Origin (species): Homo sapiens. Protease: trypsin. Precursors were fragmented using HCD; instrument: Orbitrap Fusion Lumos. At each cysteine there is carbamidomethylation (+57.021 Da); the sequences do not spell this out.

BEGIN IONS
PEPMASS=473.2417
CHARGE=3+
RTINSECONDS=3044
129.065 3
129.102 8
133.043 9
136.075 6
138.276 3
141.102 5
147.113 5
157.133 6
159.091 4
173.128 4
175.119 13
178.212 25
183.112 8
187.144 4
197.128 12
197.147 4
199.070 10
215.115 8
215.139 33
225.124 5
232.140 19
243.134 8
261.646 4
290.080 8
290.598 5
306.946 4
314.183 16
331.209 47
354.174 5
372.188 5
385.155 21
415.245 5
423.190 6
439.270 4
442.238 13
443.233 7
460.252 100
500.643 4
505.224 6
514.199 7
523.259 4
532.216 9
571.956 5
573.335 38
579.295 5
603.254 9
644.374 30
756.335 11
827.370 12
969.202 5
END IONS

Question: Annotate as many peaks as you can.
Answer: 175.119 [y1 +R] | 232.140 [y2 +G] | 331.209 [y3 +V] | 460.252 [y4 +E] | 573.335 [y5 +I] | 644.374 [y6 +A] | 243.134 [b2 +EL] | 423.190 [b6++] | 215.115 [y2-NH3] | 314.183 [y3-NH3] | 442.238 [y4-H2O] | 579.295 [y9-H2O++] | 225.124 [b2-H2O] | 385.155 [b3-H2O] | 514.199 [b4-H2O] | 756.335 [b5-H2O] | 827.370 [b6-H2O] | 215.139 [a2] | 290.080 [int(CE)] | 372.188 [int(EK[+114.0429])] | 532.216 [int(CEK[+114.0429])] | 603.254 [int(CEK[+114.0429]A)] | 133.043 [imm(C(cam))]

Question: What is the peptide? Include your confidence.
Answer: ELCEK[+114.0429]AIEVGR (99%)